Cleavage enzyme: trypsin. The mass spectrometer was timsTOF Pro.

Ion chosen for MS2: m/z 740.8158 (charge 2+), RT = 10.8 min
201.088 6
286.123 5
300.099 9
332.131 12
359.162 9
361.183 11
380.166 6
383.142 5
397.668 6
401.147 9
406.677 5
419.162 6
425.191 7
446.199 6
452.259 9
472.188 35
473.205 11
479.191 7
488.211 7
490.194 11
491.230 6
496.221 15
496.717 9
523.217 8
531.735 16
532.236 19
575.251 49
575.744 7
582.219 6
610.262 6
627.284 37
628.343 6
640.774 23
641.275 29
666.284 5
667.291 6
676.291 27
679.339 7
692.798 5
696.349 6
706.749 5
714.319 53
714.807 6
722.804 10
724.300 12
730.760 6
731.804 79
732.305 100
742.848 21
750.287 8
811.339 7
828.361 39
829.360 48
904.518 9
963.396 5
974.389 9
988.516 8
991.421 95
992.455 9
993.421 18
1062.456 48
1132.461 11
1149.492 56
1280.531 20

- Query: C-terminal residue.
  The residue is arginine (R).

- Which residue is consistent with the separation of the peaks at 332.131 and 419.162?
  Observed 87.031, residue mass 87.032, matched to serine (S).

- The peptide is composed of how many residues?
  13 amino acid residues.

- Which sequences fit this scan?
  #1 EAMSAYNSHEEGR (confidence 99%)

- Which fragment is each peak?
  361.183 → y3
627.284 → y5
714.319 → y6
828.361 → y7
991.421 → y8
496.221 → y8^2
1062.456 → y9
531.735 → y9^2
1149.492 → y10
575.251 → y10^2
1280.531 → y11
640.774 → y11^2
676.291 → y12^2
201.088 → b2
332.131 → b3
419.162 → b4
490.194 → b5
473.205 → y4-NH3
610.262 → y5-NH3
811.339 → y7-NH3
974.389 → y8-NH3
523.217 → y9-NH3^2
1132.461 → y10-NH3
667.291 → y12-H2O^2
401.147 → b4-H2O
472.188 → b5-H2O
750.287 → b7-NH3
731.804 → parent-H2O^2
732.305 → parent-NH3^2
532.236 → y9^2 isotope
641.275 → y11^2 isotope

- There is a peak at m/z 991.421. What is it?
  That's y8 at m/z 991.421, in other words the last 8 residues (YNSHEEGR), charge 1+.

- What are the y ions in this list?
  y3, y5, y6, y7, y8, y9, y10, y11 and y12.